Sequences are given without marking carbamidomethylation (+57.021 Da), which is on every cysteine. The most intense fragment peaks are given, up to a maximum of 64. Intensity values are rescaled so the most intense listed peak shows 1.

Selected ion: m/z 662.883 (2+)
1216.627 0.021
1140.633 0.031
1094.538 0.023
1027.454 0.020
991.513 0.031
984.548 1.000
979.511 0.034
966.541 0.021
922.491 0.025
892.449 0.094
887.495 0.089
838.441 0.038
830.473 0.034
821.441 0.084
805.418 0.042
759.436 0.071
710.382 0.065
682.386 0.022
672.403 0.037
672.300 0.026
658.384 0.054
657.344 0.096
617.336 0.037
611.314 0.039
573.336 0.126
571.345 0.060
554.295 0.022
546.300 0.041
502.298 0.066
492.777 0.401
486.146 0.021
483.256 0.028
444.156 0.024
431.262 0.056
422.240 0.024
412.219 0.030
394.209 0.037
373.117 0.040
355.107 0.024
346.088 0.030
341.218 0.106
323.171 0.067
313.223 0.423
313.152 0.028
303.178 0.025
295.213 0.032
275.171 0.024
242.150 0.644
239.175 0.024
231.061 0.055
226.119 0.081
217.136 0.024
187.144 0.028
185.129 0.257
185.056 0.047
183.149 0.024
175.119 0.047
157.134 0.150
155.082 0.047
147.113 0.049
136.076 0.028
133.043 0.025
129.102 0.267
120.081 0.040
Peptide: ALGVPGASVAAGVQK - 99%
PTMs: none; Chemical formula: C58H101N17O18; Bond coverage: 12 of 14; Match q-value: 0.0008; Source protein: C-phycocyanin beta subunit (cpcB, Q54714); Residues: 119-133; Precursor neutral mass: 1323.751 Da
Peaks accounted for: 147.113: y1, 275.171: y2, 431.262: y4, 502.298: y5, 573.336: y6, 672.403: y7, 759.436: y8, 830.473: y9, 887.495: y10, 984.548: y11, 492.777: y11^2, 1140.633: y13, 185.129: b2, 242.150: b3, 341.218: b4, 129.102: y1-H2O, 966.541: y11-H2O, 157.134: a2, 313.223: a4, 155.082: internal PG, 226.119: internal PGA, 313.152: internal PGAS, 412.219: internal PGASV, 483.256: internal PGASVA

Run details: Organism(s): Synechocystis sp. PCC 6803 substr. GT-I. Conditions of this sample: strain: PCC 6803 substrain GT-I; material: cells; medium: BG-11; setting: turbidostat photobioreactor, artificial day-night light regime, 7% CO2. The peptides result from digestion with trypsin. Recorded with HCD fragmentation (instrument: Q Exactive HF).